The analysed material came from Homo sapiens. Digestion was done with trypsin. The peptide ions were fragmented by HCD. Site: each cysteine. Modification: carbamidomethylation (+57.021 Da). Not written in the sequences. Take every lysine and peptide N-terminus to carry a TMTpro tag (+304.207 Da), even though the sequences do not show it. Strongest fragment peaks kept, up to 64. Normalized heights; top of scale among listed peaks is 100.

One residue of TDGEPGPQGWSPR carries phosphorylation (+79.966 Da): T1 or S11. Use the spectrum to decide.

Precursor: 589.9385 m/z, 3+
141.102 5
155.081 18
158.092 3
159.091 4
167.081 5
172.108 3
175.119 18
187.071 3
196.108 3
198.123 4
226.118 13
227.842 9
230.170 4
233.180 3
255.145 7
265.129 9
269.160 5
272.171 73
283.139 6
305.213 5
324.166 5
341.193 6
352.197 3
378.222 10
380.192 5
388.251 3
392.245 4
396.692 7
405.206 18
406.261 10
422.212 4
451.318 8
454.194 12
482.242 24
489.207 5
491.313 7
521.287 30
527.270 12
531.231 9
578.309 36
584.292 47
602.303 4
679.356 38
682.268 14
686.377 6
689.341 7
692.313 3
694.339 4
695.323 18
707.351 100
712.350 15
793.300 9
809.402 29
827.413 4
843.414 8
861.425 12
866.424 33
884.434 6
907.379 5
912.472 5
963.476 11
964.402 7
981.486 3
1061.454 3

S11 is the site: TDGEPGPQGWS[Phospho]PR. Placement on S11 fits b2 at 521.287, b3 at 578.309 and b4 at 707.351; placement on T1 does not.

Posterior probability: 99%
Peak annotations:
155.08: PG internal
158.09: y1-NH3
159.09: imm(W)
175.12: y1
187.07: GE internal
198.12: PQ-CO internal
226.12: PQ internal
255.15: y2-NH3
272.17: y2
283.14: GPQ internal
305.21: whole tag
341.19: y3-H3PO4
380.19: PGPQ internal
405.21: y7-H3PO4++
406.26: b1
454.19: y7++
482.24: y9-H3PO4++
521.29: b2
527.27: y4-H3PO4
531.23: y9++
578.31: b3
584.29: y5-H3PO4
679.36: a4
682.27: y5
689.34: b4-H2O
707.35: b4
712.35: y6-H3PO4
793.30: y6-NH3
809.40: y7-H3PO4
843.41: b6-H2O
861.43: b6
866.42: y8-H3PO4
907.38: y7
963.48: y9-H3PO4
964.40: y8
1061.45: y9